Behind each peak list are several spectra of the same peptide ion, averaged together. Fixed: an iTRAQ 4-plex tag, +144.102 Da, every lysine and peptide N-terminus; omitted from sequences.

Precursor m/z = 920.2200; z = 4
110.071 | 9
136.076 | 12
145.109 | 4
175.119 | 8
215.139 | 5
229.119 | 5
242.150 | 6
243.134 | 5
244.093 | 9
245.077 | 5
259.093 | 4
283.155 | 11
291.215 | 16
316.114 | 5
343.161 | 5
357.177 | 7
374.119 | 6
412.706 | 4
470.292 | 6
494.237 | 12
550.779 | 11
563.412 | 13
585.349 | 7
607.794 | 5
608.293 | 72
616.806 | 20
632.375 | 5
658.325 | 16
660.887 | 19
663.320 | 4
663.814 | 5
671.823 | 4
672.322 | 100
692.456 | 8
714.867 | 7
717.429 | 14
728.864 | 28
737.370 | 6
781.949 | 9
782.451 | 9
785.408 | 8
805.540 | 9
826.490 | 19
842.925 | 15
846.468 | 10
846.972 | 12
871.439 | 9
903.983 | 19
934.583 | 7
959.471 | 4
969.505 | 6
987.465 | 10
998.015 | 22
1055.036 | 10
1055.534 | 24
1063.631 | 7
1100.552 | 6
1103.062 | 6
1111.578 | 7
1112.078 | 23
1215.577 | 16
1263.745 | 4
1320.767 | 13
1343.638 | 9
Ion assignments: 291.22: y1 +K | 563.41: y2 +K | 692.46: y3 +E | 805.54: y4 +L | 934.58: y5 +E | 1063.63: y6 +E | 1263.75: y8 +SL | 632.38: y8 2+ | 1320.77: y9 +G | 660.89: y9 2+ | 717.43: y10 2+ +L | 781.95: y11 2+ +E | 846.47: y12 2+ +E | 903.98: y13 2+ +D | 969.51: y14 2+ +M | 998.02: y15 2+ +G | 1055.04: y16 2+ +N | 1111.58: y17 2+ +L | 737.37: b5 | 412.71: b6 2+ +S | 987.47: b7 +Y | 494.24: b7 2+ | 1100.55: b8 +L | 550.78: b8 2+ | 1215.58: b9 +D | 608.29: b9 2+ | 1343.64: b10 +Q | 672.32: b10 2+ | 728.86: b11 2+ +I | 785.41: b12 2+ +L | 1103.06: y17-NH3 2+ | 663.32: b10-H2O 2+ | 663.81: b10-NH3 2+ | 959.47: a7 | 215.14: EL-CO internal | 229.12: LD internal | 242.15: QI internal | 243.13: EL internal | 244.09: DQ internal | 245.08: DE internal | 259.09: EE internal | 357.18: LDQ internal | 374.12: DEE internal | 136.08: Y immonium | 145.11: cleaved tag | 782.45: y11 2+ iso1 | 846.97: y12 2+ iso1
Candidate: SRYGESYLDQILNGMDEELGSLEELEKK
Confidence: confident
Modifications: only the fixed ones
Intensity explained: 75%
Bond coverage: 22 of 27
Stretches of unproven order: S1-E5, S21-L22

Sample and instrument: Sampled organism(s): Plasmodium falciparum. The technique used to fragment the peptides was HCD.